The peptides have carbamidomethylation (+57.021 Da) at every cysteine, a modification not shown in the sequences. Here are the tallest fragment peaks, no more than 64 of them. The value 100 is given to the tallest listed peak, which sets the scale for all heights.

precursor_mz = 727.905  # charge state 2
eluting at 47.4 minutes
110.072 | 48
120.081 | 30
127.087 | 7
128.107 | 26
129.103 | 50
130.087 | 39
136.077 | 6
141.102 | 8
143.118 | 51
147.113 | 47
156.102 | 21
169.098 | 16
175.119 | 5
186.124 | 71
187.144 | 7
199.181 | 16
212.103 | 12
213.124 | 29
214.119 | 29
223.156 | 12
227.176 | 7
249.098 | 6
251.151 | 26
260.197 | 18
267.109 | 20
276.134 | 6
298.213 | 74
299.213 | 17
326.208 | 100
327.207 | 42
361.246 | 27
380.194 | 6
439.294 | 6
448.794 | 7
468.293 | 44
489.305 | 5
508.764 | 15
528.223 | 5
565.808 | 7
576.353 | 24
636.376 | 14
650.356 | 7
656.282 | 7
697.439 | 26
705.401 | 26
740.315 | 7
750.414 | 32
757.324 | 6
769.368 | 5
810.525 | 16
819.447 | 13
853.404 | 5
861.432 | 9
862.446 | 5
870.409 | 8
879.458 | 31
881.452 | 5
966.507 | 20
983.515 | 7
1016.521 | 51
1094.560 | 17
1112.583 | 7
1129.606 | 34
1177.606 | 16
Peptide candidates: {"[+42.0106]-IGILHENFQTLK": 0.99}
Modified residues: acetylation on the N-terminus
Matched intensity: 68%
Backbone bonds with an ion: 11 of 11
Protein: Cytoplasmic dynein 1 light intermediate chain 1 (DYNC1LI1, Q9Y6G9)
Residues: 333-344
Neutral mass: 1453.795 Da
Residues whose order the peaks leave open: none
Fragment ions:
110.072 | 48 imm. H
120.081 | 30 imm. F
127.087 | 7 ?
128.107 | 26 a1
129.103 | 50 y1-H2O
130.087 | 39 y1-NH3
136.077 | 6 ?
141.102 | 8 ?
143.118 | 51 ?
147.113 | 47 y1
156.102 | 21 b1
169.098 | 16 ?
175.119 | 5 ?
186.124 | 71 ?
187.144 | 7 ?
199.181 | 16 int IL-CO
212.103 | 12 ?
213.124 | 29 b2
214.119 | 29 ?
223.156 | 12 int LH-CO
227.176 | 7 int IL
249.098 | 6 int HE-H2O
251.151 | 26 int LH
260.197 | 18 y2
267.109 | 20 int HE
276.134 | 6 int FQ
298.213 | 74 a3
299.213 | 17 ?
326.208 | 100 b3
327.207 | 42 ?
361.246 | 27 y3
380.194 | 6 int LHE
439.294 | 6 b4
448.794 | 7 ?
468.293 | 44 ?
489.305 | 5 y4
508.764 | 15 y8++
528.223 | 5 int HENF
565.808 | 7 ?
576.353 | 24 b5
636.376 | 14 y5
650.356 | 7 y11++
656.282 | 7 ?
697.439 | 26 ?
705.401 | 26 b6
740.315 | 7 ?
750.414 | 32 y6
757.324 | 6 ?
769.368 | 5 ?
810.525 | 16 ?
819.447 | 13 b7
853.404 | 5 ?
861.432 | 9 ?
862.446 | 5 ?
870.409 | 8 ?
879.458 | 31 y7
881.452 | 5 ?
966.507 | 20 b8
983.515 | 7 ?
1016.521 | 51 y8
1094.560 | 17 b9
1112.583 | 7 y9-NH3
1129.606 | 34 y9
1177.606 | 16 b10-H2O

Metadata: The sample was obtained from Homo sapiens. Digestion: trypsin. MS2 fragmentation method: HCD.